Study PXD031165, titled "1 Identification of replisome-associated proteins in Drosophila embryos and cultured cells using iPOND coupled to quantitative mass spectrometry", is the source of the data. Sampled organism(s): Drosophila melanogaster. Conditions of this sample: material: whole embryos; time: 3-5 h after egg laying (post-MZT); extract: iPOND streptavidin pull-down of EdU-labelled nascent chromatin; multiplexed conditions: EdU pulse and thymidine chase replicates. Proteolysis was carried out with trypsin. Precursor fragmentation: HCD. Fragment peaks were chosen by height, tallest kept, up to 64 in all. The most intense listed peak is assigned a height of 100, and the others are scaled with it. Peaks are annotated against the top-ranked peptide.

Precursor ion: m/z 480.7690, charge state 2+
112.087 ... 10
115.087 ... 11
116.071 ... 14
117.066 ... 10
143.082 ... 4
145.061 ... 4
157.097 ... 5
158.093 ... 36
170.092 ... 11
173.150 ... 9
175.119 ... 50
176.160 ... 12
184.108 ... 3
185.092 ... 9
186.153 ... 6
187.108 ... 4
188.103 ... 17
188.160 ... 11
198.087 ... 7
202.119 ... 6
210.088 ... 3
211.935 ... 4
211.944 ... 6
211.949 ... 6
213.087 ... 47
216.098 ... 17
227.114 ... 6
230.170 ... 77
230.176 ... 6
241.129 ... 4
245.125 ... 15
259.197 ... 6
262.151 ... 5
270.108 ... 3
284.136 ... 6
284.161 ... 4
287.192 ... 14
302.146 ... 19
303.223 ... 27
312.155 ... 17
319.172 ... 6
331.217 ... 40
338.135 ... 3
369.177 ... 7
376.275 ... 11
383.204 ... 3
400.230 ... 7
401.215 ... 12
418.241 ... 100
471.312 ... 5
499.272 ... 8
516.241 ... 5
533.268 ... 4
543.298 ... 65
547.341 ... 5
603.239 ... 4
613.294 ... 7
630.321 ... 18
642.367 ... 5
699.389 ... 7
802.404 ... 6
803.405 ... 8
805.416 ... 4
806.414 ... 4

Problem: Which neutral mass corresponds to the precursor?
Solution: First m/z − 1.00728, then × 2: 959.523 Da.

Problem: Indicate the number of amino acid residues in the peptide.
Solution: Peptide length = 7 residues.

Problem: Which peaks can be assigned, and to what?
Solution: 418.241 [y4], 230.170 [whole tag], 543.298 [b3], 175.119 [y1], 213.087 [internal PD], 331.217 [b1], 158.093 [y1-NH3], 303.223 [a1], 302.146 [y3-NH3], 630.321 [y6], 312.155 [internal PDV], 245.125 [y2-NH3], 401.215 [y4-NH3], 117.066 [internal GS-CO], 112.087 [imm R-NH3], 185.092 [internal PD-CO], 400.230 [y4-H2O], 369.177 [internal PDVG], 613.294 [y6-NH3], 699.389 [b5], 319.172 [y3], 516.241 [y5-NH3], 262.151 [y2], 157.097 [internal VG], 642.367 [b4], 145.061 [internal GS], 533.268 [y5]

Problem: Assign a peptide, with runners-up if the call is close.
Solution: [+229.1629]-TPDVGSR, probability 0.99